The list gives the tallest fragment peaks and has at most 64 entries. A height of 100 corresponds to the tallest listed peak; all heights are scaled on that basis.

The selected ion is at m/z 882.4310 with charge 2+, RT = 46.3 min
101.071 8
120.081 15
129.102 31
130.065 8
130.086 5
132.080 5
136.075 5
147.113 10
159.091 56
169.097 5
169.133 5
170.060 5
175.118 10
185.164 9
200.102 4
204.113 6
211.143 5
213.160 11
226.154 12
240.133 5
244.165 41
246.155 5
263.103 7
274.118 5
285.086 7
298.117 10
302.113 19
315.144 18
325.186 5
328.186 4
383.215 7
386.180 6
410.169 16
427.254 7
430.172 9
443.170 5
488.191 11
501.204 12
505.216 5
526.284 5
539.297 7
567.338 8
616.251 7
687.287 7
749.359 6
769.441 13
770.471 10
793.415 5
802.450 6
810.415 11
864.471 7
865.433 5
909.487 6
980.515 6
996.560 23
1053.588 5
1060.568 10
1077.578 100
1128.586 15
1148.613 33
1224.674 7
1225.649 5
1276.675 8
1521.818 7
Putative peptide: WDWQAPAVNEALHAR
Confidence: confident, 99%
Modifications: none
Theoretical neutral mass: 1762.8540 Da
Mass error: -3.7 ppm
Matched intensity: 50%
Cleavages seen: 11 of 14
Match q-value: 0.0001
Order not shown by the fragments: W1-D2, N9-E10, A11-L12
Matched peaks: y1 = 175.118, y2 = 246.155, y3 = 383.215, y5 = 567.338, y7 = 810.415, y8 = 909.487, y9 = 980.515, y10 = 1077.578, y10 2+ = 539.297, y11 = 1148.613, y12 = 1276.675, b2 = 302.113, b3 = 488.191, b4 = 616.251, b5 = 687.287, a2 = 274.118, internal-AP = 169.097, internal-QA = 200.102, internal-APA = 240.133, internal-WQ = 315.144, internal-WQA = 386.180, internal-DWQ = 430.172, internal-DWQA = 501.204, imm Q = 101.071, imm W = 159.091

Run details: The proteins had been digested by trypsin. Note that the instrument was Q Exactive HF.